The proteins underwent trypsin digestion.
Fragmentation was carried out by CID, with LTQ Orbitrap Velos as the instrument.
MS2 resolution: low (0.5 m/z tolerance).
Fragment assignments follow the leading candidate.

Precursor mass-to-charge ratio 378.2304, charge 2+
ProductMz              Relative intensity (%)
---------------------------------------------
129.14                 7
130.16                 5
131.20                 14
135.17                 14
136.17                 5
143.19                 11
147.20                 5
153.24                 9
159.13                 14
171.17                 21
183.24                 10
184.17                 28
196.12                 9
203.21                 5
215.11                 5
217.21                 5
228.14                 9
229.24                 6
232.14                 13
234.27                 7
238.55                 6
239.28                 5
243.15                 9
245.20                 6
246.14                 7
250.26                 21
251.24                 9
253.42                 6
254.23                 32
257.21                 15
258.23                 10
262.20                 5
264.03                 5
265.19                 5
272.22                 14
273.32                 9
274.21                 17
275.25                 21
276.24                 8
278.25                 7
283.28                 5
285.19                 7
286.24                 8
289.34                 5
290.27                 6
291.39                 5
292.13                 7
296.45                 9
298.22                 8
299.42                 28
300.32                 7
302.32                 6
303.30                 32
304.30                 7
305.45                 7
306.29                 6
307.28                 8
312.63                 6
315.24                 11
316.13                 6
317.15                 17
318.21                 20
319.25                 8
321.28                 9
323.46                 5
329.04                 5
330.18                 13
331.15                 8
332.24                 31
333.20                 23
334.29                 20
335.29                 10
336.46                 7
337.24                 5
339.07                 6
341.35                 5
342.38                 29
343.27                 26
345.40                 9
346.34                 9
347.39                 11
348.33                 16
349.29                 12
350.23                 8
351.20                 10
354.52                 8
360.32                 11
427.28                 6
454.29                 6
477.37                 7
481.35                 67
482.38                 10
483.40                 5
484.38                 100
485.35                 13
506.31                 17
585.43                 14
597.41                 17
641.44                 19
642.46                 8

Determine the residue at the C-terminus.
Residue: lysine (K).

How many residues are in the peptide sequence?
7 residues in total.

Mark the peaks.
484.38 [y4+]; 254.23 [b3-H2O+]; 299.42 [y5++]; 250.26 [y2+]; 597.41 [y5+]; 506.31 [b5+]; 131.20 [a2+]; 159.13 [b2+]; 272.22 [b3+]; 135.17 [y1-H2O+]; 485.35 [y4+ M+1]; 351.20 [b4-H2O+]; 153.24 [y1+]

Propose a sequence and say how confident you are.
ASLPHPK(+6.02)
ID confidence: highly likely
Next best: none

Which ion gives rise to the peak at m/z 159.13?
m/z 159.13 represents b2+, namely the first 2 residues (AS), charge 1+.

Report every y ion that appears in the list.
y1, y2, y4 and y5.

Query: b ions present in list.
b2, b3 and b5.